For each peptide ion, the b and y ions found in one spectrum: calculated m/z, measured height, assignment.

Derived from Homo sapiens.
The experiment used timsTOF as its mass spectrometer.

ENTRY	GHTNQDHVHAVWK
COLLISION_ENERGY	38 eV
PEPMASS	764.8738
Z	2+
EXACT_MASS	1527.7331
m/e | rel_int | annotation
:-: | :-: | :-:
195.088 | 5244 | b2+
296.135 | 4661 | b3+
333.192 | 8545 | y2+
410.178 | 2330 | b4+
503.298 | 6406 | y4+
538.237 | 7280 | b5+
640.357 | 10000 | y5+
653.264 | 6504 | b6+
790.323 | 3884 | b7+
876.484 | 5923 | y7+
889.391 | 7183 | b8+
991.511 | 6216 | y8+
1026.450 | 1748 | b9+
1097.487 | 2039 | b10+
1119.569 | 2913 | y9+
1196.556 | 4077 | b11+
1334.660 | 4854 | y11+

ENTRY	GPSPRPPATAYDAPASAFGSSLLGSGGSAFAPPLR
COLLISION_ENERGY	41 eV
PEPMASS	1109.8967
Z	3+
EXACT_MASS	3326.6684
m/e | rel_int | annotation
:-: | :-: | :-:
482.309 | 4893 | y4+
553.346 | 2908 | y5+
700.414 | 5674 | y6+
725.360 | 6738 | b15++
771.451 | 2554 | y7+
858.483 | 4468 | y8+
860.954 | 4043 | y18++
861.458 | 3474 | b9+
915.505 | 3618 | y9+
932.495 | 709 | b10+
939.989 | 5176 | y20++
972.526 | 3545 | y10+
1024.034 | 5601 | y22++
1050.013 | 3760 | b22++
1095.558 | 3972 | b11+
1106.555 | 10000 | b23++
1116.580 | 3689 | y12+
1135.066 | 1277 | b24++
1178.582 | 5747 | b25++
1198.598 | 4255 | y25++
1210.585 | 4822 | b12+
1279.120 | 4609 | b28++
1281.622 | 3262 | b13+
1423.691 | 1560 | b31++
1429.780 | 1489 | y15+
1573.833 | 4326 | y17+

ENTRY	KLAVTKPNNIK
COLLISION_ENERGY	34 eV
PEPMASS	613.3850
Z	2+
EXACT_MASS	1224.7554
m/e | rel_int | annotation
:-: | :-: | :-:
488.283 | 5889 | y4+
513.340 | 7759 | b5+
585.336 | 9722 | y5+
641.434 | 3645 | b6+
713.430 | 6260 | y6+
814.478 | 5796 | y7+
913.547 | 1776 | y8+
984.584 | 10000 | y9+
1097.668 | 5142 | y10+

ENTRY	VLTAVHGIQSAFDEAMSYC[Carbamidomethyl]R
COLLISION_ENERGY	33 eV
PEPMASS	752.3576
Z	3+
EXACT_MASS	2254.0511
m/e | rel_int | annotation
:-: | :-: | :-:
394.165 | 4851 | y6++
484.313 | 718 | b5+
498.213 | 4312 | y3+
503.788 | 7007 | b10++
539.306 | 5449 | b11++
585.245 | 5630 | y4+
621.372 | 599 | b6+
668.768 | 5508 | y11++
670.354 | 4851 | b13++
678.393 | 3293 | b7+
716.285 | 10000 | y5+
734.875 | 5029 | b14++
770.394 | 4670 | b15++
787.323 | 5928 | y6+
789.340 | 1737 | y13++
791.477 | 1198 | b8+
886.380 | 3232 | y15++
916.365 | 5029 | y7+
919.536 | 4370 | b9+
1006.568 | 2754 | b10+
1021.957 | 5869 | y18++
1031.392 | 5928 | y8+
1077.605 | 5688 | b11+
1178.460 | 1257 | y9+
1224.674 | 4670 | b12+
1249.498 | 1917 | y10+
1339.700 | 2036 | b13+

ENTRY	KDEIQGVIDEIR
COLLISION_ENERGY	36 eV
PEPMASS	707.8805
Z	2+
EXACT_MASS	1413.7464
m/e | rel_int | annotation
:-: | :-: | :-:
417.246 | 7373 | y3+
486.256 | 7373 | b4+
532.273 | 9751 | y4+
614.314 | 7002 | b5+
671.336 | 4624 | b6+
744.425 | 10000 | y6+
770.404 | 6123 | b7+
801.446 | 8999 | y7+
929.505 | 3625 | y8+
998.515 | 4751 | b9+
1042.589 | 7373 | y9+
1127.558 | 5249 | b10+
1240.642 | 1500 | b11+

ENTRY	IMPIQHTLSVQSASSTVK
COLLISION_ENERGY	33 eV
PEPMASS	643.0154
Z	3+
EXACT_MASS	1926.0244
m/e | rel_int | annotation
:-: | :-: | :-:
342.185 | 4231 | b3+
434.261 | 2756 | y4+
521.293 | 10000 | y5+
583.327 | 4102 | b5+
592.330 | 3525 | y6+
679.362 | 6284 | y7+
793.431 | 4937 | y15++
807.421 | 1475 | y8+
821.434 | 577 | b7+
841.957 | 9551 | y16++
906.489 | 4614 | y9+
907.477 | 6797 | y17++
993.521 | 2756 | y10+
1106.605 | 1731 | y11+
1207.653 | 2949 | y12+
1344.712 | 3076 | y13+

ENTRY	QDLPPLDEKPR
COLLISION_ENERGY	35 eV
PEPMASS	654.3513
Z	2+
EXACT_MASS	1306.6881
m/e | rel_int | annotation
:-: | :-: | :-:
244.093 | 5176 | b2+
357.177 | 1059 | b3+
529.309 | 9648 | y4+
644.336 | 7061 | y5+
854.473 | 6353 | y7+
951.526 | 10000 | y8+

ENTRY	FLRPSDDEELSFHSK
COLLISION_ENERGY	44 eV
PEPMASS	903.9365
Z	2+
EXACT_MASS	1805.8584
m/e | rel_int | annotation
:-: | :-: | :-:
371.204 | 10000 | y3+
417.261 | 4199 | b3+
518.272 | 2671 | y4+
716.373 | 8472 | b6+
718.388 | 2825 | y6+
831.400 | 3511 | b7+
960.442 | 6338 | b8+
1089.485 | 2825 | b9+
1091.500 | 1755 | y9+
1202.569 | 7100 | b10+

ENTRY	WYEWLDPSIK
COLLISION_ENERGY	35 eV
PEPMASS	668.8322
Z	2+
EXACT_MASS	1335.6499
m/e | rel_int | annotation
:-: | :-: | :-:
350.150 | 2301 | b2+
444.282 | 10000 | y4+
479.193 | 2008 | b3+
559.309 | 3472 | y5+
672.393 | 1213 | y6+
778.356 | 879 | b5+
858.472 | 1171 | y7+
987.515 | 3892 | y8+
1150.578 | 3472 | y9+